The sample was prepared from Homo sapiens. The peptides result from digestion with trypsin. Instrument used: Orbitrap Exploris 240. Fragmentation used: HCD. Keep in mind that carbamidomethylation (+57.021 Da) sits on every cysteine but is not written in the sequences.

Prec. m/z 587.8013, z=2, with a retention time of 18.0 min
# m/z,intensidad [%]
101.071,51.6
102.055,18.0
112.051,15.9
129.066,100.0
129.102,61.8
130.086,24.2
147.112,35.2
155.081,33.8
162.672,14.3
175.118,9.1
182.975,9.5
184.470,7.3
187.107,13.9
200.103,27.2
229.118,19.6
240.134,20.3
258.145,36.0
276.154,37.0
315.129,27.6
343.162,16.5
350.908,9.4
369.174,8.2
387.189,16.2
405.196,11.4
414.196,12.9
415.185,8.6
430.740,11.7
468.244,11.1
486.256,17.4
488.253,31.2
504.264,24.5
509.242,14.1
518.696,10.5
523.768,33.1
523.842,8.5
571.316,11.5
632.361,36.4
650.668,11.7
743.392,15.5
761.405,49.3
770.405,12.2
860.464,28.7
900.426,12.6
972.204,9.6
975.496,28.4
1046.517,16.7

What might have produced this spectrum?
GAADVEKVEEK
Estimated probability: 99%
Next best: none found

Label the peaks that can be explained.
129.066 = b2, 129.102 = y1-H2O, 101.071 = a2, 761.405 = y6, 276.154 = y2, 632.361 = y5, 258.145 = y2-H2O, 147.112 = y1, 523.768 = y9++, 488.253 = y8++, 860.464 = y7, 975.496 = y8, 315.129 = b4, 200.103 = b3, 504.264 = y4, 130.086 = y1-NH3, 229.118 = internal-VE, 102.055 = immonium E, 486.256 = y4-H2O, 1046.517 = y9, 387.189 = y3-H2O, 743.392 = y6-H2O, 414.196 = b5, 770.405 = b8, 430.740 = y7++, 405.196 = y3

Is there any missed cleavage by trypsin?
Total missed: 1 (after K7).

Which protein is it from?
Chromodomain-helicase-DNA-binding protein 4 (CHD4, Q14839), residues 1637 to 1647.

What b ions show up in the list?
b2, b3, b4, b5 and b8.